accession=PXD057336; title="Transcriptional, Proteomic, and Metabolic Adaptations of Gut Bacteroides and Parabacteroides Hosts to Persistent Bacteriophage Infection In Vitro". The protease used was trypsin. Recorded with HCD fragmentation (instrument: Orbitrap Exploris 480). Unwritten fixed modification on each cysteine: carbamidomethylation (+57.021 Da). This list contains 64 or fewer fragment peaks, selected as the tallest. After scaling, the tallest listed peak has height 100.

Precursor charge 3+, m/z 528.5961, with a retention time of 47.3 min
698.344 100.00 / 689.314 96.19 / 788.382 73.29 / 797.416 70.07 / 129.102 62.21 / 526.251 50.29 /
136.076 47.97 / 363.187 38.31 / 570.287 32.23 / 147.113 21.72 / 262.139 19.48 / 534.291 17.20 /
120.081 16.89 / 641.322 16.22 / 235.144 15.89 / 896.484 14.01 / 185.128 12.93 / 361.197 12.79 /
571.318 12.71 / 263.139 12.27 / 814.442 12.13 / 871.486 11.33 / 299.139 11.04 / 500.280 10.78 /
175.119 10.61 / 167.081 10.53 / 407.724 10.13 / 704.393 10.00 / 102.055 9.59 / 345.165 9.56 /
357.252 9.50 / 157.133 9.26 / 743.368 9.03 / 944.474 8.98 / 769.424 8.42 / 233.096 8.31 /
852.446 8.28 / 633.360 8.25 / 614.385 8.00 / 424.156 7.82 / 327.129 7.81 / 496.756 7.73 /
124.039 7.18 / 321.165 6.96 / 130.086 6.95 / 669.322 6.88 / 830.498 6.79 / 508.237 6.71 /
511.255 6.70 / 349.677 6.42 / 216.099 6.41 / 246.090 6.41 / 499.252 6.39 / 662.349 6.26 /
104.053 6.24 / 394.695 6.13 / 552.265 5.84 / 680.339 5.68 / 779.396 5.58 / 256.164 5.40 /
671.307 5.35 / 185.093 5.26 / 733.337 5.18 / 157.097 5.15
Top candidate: EMTNKFEAVTNATK
Confidence in the match: 90%
Other possibilities: none
Modified residues: none
Elemental formula: C67H110N18O24S
Precursor mass error: +0.2 ppm
Cleavages seen: 5 of 13
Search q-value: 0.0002
Explained peaks: y1 (147.11), y5 (534.29), y6 (633.36), y7 (704.39), y12++ (662.35), y1-H2O (129.10), y1-NH3 (130.09), b6-H2O (733.34), a1 (102.06), a2 (233.10), immonium M (104.05), immonium F (120.08)
Apparently also in the isolation window: KPTDGAAGVVYYTDK (3+, m/z 528.93): y2 (262.14), y3 (363.19), b5 (499.25), y4 (526.25), b6 (570.29), b7 (641.32), y5 (689.31), b8 (698.34), y6 (788.38), b9 (797.42), b10 (896.48), y8 (944.47)